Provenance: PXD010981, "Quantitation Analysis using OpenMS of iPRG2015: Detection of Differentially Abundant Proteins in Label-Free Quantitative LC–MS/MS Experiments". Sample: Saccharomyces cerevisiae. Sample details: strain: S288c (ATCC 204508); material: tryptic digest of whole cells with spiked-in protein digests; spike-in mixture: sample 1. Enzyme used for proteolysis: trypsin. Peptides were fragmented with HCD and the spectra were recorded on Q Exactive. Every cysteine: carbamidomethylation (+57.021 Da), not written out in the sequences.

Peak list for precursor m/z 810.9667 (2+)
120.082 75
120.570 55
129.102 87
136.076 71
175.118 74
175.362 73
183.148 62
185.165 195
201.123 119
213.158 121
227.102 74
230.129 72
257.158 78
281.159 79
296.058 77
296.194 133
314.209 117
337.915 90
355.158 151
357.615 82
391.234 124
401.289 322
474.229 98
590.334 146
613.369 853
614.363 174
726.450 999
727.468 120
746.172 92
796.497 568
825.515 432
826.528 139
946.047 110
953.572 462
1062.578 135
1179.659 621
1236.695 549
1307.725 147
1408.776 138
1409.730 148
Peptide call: LVTAGPEQVLPDLIR
Confidence: 99%
Other candidates: nothing close
Chemical formula: C73H125N19O22
Intensity explained: 68%
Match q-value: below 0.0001
Protein: Serine/threonine-protein phosphatase 4 regulatory subunit 2 (PSY4, P38193)
Location: 37-51
Species: Saccharomyces cerevisiae
Measured neutral mass: 1619.919 Da
Ion assignments: y1 at 175.118, y3 at 401.289, y5 at 613.369, y6 at 726.450, y7 at 825.515, y8 at 953.572, y10 at 1179.659, y10^2 at 590.334, y11 at 1236.695, y12 at 1307.725, y13 at 1408.776, b2 at 213.158, b3 at 314.209, b3-H2O at 296.194, a2 at 185.165, internal-VT at 201.123, internal-PE at 227.102, internal-PEQ at 355.158